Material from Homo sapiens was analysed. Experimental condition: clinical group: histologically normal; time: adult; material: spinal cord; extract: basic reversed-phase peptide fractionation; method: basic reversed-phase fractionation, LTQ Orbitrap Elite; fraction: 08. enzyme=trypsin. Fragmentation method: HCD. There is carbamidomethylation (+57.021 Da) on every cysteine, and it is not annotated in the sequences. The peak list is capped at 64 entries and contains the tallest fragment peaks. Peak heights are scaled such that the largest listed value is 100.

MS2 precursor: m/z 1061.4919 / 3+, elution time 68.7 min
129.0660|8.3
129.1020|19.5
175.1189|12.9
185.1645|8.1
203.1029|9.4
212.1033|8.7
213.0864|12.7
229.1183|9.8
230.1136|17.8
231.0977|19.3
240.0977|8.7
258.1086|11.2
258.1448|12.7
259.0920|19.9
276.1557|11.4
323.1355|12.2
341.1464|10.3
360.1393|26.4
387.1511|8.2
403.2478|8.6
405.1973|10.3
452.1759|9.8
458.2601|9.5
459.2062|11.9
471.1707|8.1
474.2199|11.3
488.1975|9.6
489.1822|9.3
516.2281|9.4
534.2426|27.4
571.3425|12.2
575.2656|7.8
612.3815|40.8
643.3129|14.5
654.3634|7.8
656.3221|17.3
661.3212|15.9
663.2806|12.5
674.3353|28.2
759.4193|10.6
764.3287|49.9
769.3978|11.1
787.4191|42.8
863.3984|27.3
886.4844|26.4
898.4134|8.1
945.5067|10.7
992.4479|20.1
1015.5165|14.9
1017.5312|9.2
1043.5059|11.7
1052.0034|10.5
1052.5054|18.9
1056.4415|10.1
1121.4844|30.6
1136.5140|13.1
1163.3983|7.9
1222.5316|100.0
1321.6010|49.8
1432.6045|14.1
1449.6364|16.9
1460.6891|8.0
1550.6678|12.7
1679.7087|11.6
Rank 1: SEKETVIVEEQTEETQVTEEVTEEEEK at M+1 (prob. 0.85); alternatively SEKETVIVEEQ(+0.98)TEETQVTEEVTEEEEK (prob. 0.05)
PTMs: none
Molecular formula: C131H213N31O60
Bonds covered: 15 of 26
Neutral mass: 3181.454 Da (M+1 peak)
Order not fixed by the main ion series: S1-E4, E9-Q16, E26-K27
Interpreted peaks, taking the likeliest candidate: {"y10": 1222.5316, "y6": 764.3287, "y11": 1321.6010, "b7": 787.4191, "y9": 1121.4844, "b6": 674.3353, "y4": 534.2426, "y7": 863.3984, "internal TEE": 360.1393, "b8": 886.4844, "y8": 992.4479, "internal EE": 259.0920, "y1-H2O": 129.1020, "internal ET": 231.0977, "internal QT": 230.1136, "b6-H2O": 656.3221, "y2-H2O": 258.1448, "internal ET-H2O": 213.0864, "y5": 663.2806, "y5-H2O 2+": 323.1355, "internal VTEE": 459.2062, "y2": 276.1557, "b4": 474.2199, "internal EQ": 258.1086, "a7": 759.4193, "y3": 405.1973, "internal VE": 229.1183, "internal EEQT": 488.1975, "internal KETV": 458.2601, "y3 2+": 203.1029, "y4-H2O": 516.2281, "internal TEEE": 489.1822, "internal QT-H2O": 212.1033, "internal EQ-H2O": 240.0977, "internal EEQ": 387.1511, "b5": 575.2656}